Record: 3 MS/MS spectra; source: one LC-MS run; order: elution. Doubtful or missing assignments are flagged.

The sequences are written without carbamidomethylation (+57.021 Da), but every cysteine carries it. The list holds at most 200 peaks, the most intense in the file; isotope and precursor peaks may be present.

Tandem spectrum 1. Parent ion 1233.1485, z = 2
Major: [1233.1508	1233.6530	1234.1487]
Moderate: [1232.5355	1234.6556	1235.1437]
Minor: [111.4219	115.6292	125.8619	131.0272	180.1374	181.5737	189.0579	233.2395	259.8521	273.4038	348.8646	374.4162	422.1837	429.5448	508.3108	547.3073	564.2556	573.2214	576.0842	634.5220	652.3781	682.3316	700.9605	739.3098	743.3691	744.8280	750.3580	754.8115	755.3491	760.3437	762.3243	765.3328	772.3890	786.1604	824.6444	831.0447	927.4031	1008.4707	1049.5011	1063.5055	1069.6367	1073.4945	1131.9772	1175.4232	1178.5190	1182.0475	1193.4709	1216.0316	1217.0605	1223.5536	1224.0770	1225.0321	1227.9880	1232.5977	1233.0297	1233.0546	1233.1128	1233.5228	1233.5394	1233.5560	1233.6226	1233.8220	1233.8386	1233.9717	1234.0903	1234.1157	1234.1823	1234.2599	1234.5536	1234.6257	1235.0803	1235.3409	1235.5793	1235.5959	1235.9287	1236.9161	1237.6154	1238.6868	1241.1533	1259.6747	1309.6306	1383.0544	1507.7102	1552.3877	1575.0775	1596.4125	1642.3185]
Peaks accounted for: no ion series assigned
Suggested sequence: no confident match

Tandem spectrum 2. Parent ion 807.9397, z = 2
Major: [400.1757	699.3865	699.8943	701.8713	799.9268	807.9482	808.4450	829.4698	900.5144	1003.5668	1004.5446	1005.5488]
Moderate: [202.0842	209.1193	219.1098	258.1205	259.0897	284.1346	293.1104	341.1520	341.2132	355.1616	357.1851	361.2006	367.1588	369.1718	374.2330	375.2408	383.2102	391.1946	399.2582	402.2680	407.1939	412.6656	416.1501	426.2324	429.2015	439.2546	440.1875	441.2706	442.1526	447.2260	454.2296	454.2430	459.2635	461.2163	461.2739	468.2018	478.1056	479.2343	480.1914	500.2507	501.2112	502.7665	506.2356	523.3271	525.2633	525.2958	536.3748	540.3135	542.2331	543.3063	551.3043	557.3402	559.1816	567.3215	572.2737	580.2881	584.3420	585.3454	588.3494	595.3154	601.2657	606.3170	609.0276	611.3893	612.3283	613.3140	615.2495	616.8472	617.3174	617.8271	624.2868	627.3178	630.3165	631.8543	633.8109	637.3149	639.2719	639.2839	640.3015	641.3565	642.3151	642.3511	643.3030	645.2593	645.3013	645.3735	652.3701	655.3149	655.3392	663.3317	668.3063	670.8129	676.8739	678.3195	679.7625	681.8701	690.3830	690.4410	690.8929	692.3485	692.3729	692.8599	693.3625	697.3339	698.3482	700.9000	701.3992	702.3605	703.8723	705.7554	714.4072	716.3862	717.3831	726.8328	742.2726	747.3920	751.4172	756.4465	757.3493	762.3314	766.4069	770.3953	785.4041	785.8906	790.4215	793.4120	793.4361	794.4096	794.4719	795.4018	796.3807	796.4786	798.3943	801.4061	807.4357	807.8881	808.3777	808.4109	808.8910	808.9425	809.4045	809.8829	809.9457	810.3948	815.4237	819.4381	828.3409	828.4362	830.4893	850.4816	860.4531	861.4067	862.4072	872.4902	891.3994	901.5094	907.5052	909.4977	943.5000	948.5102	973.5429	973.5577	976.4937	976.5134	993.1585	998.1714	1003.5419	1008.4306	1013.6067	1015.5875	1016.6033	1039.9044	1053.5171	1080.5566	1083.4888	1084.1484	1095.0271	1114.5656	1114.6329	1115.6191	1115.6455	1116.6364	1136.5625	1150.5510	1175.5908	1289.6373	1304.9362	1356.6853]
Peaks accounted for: no ion series assigned
Suggested sequence: no reliable match

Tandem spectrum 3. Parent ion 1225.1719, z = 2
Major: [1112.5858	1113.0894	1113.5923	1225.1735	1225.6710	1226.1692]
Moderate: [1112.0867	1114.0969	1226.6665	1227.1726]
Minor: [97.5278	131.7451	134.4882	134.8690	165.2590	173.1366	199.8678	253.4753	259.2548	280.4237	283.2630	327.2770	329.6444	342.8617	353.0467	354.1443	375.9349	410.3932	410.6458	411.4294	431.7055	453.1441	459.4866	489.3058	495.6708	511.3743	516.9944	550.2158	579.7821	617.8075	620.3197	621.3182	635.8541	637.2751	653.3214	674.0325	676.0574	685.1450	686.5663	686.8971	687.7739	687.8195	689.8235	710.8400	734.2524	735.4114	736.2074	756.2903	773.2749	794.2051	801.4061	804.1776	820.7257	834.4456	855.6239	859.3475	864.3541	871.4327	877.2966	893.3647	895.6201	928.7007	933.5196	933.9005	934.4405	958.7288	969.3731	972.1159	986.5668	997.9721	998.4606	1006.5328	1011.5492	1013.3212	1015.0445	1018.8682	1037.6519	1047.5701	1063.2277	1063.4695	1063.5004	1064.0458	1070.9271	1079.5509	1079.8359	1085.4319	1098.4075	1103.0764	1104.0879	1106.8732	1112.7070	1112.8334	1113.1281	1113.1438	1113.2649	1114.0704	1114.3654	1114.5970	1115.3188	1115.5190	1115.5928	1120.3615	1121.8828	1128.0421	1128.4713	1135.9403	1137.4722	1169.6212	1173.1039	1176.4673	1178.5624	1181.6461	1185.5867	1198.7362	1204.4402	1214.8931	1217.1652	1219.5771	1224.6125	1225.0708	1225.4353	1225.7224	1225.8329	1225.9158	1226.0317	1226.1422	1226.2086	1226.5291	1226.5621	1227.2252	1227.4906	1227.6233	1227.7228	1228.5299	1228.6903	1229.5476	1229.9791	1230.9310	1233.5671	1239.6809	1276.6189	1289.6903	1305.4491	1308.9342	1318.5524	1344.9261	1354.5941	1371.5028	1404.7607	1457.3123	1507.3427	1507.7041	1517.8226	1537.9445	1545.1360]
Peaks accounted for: no ion series assigned
Suggested sequence: not identified

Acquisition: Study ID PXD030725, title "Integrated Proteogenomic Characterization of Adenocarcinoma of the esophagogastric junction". The sample originates from Homo sapiens. Tissue ground under liquid nitrogen, lysed, TCA precipitated, trypsin digested; phosphopeptides enriched by IMAC; nanoElute reversed-phase gradient, timsTOF Pro in PASEF mode. The proteins underwent trypsin digestion.